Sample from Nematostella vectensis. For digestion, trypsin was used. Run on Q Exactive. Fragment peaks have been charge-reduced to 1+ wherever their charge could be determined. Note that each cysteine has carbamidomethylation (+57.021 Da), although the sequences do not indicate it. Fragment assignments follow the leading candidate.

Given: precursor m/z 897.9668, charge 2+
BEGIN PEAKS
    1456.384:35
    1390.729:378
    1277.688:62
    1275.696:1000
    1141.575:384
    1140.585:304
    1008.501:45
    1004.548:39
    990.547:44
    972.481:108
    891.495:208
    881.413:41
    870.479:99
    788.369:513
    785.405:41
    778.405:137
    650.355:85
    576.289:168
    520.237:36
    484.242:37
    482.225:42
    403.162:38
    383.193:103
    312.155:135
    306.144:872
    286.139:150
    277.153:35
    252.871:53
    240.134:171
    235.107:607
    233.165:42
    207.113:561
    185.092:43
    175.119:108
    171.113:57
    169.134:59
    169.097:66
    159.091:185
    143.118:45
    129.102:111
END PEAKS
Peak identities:
650.355	y5+
778.405	y6+ +Q
891.495	y7+ +I
990.547	y8+ +V
1275.696	y11+ +PST
1390.729	y12+ +D
235.107	b2+ +SF
306.144	b3+ +A
520.237	b5+ +VD
129.102	y1-H2O+
207.113	a2+
143.118	internal AV-CO
171.113	internal AV
185.092	internal PS
286.139	internal AVD
312.155	internal VDP
383.193	internal AVDP
Assignment: SFAVDPSTVIQNEFIK
Est. probability: 0.99
Modifications: none
Calculated mass: 1793.9200 Da
Precursor error: -0.5 ppm
Bond coverage: 8 of 15
Organism: Nematostella vectensis
Measured neutral mass: 1793.919 Da